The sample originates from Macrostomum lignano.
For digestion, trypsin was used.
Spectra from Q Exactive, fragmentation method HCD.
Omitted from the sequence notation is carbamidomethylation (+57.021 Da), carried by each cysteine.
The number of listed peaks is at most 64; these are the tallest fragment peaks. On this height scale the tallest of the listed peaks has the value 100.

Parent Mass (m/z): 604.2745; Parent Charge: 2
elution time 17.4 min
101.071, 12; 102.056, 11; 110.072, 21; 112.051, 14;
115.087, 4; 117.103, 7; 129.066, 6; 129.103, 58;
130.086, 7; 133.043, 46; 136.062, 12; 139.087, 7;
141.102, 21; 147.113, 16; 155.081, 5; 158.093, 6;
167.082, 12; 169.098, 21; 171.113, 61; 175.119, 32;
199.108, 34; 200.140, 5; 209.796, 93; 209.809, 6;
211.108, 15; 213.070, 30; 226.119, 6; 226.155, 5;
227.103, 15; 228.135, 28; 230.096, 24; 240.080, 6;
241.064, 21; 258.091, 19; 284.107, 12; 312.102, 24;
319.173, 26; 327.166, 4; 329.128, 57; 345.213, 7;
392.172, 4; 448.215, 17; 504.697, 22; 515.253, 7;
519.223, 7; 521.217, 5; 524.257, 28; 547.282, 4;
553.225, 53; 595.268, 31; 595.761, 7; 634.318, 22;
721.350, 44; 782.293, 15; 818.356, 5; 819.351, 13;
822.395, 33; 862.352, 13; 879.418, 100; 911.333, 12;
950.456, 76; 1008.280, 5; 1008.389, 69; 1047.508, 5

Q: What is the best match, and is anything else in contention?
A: CPAGTSSVEGSR
Assignment confidence: 99%

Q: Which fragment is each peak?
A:
- 101.071: internal AG-CO
- 102.056: Imm-E
- 129.066: internal AG
- 133.043: a1
- 141.102: internal PA-CO
- 158.093: y1-NH3
- 169.098: internal PA
- 175.119: y1
- 226.119: internal PAG
- 230.096: a2
- 240.080: b2-H2O
- 258.091: b2
- 319.173: y3
- 327.166: internal PAGT
- 329.128: b3
- 448.215: y4
- 515.253: y11-H2O 2+
- 524.257: y11 2+
- 547.282: y5
- 595.268: precursor-H2O 2+
- 595.761: precursor-NH3 2+
- 634.318: y6
- 721.350: y7
- 822.395: y8
- 879.418: y9
- 950.456: y10
- 1047.508: y11
Apparently also in the isolation window: TPPECTECGR, charge 2, m/z 603.75; its peaks: b2 199.108, y3 392.172, y4 521.217, y6 782.293, y7 911.333, y8 1008.389